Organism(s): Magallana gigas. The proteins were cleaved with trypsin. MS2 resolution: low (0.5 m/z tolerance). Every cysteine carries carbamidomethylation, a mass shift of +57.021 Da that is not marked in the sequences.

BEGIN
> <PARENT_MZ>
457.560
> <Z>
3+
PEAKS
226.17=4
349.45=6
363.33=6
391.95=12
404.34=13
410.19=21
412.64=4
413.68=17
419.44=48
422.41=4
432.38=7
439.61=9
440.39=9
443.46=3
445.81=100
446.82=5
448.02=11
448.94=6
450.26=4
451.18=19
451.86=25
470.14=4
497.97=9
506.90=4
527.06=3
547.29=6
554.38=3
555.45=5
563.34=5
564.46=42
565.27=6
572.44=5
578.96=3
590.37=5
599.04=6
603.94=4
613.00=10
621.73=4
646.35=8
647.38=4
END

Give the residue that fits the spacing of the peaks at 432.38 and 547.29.
The gap comes to 114.91. The residue that fits is aspartate (D), residue mass 115.03.

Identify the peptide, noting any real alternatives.
1. DKDQTHVDWVK 99%

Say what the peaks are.
363.33 -> b(6)++ | 419.44 -> y(10)+++ | 432.38 -> y(3) | 451.86 -> precursor-H2O+++ | 497.97 -> y(8)-H2O++ | 506.90 -> y(8)++ | 547.29 -> y(4) | 563.34 -> b(9)++ | 564.46 -> y(9)++ | 613.00 -> b(10)++ | 646.35 -> y(5) | 647.38 -> y(5) isotope

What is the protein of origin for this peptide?
Adenylyl cyclase-associated protein (CGI_10022483, K1QI97), residues 290 to 300; number of other genes with the same peptide: 2.

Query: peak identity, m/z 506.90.
The peak at m/z 506.90 is y(8)++: the last 8 residues (QTHVDWVK), charge 2+.